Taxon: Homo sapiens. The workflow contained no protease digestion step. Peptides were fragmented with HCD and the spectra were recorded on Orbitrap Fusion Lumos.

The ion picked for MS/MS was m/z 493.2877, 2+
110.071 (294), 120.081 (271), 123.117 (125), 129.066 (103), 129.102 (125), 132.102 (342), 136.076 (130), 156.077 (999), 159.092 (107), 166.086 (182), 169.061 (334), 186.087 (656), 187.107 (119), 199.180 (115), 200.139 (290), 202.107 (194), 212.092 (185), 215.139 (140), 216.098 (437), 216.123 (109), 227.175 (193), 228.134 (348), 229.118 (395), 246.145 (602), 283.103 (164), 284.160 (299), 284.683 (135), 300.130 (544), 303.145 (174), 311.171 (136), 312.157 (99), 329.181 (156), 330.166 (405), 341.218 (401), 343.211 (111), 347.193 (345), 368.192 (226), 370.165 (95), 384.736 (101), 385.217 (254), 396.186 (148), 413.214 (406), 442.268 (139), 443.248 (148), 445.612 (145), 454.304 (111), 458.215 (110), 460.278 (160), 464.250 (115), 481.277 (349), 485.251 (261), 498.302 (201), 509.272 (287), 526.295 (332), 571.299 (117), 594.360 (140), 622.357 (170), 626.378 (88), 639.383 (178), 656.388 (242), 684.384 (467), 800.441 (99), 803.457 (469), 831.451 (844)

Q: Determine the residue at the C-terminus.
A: L/I, leucine or isoleucine.

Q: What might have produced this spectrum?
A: GQNLLLTNL
Probability correct: 0.99
Next best: none in contention

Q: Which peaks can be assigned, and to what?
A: 132.102: y1+ | 169.061: b2-NH3+ | 186.087: b2+ | 228.134: y2-H2O+ | 229.118: y2-NH3+ | 246.145: y2+ | 283.103: b3-NH3+ | 300.130: b3+ | 329.181: y3-H2O+ | 330.166: y3-NH3+ | 341.218: int(NLL) | 347.193: y3+ | 385.217: a4+ | 396.186: b4-NH3+ | 413.214: b4+ | 442.268: y4-H2O+ | 443.248: y4-NH3+ | 454.304: int(NLLL) | 460.278: y4+ | 498.302: a5+ | 509.272: b5-NH3+ | 526.295: b5+ | 622.357: b6-NH3+ | 639.383: b6+

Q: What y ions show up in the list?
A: y1, y2, y3 and y4.

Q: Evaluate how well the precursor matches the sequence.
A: That is an error of +0.5 ppm, since the calculated m/z is 493.2875.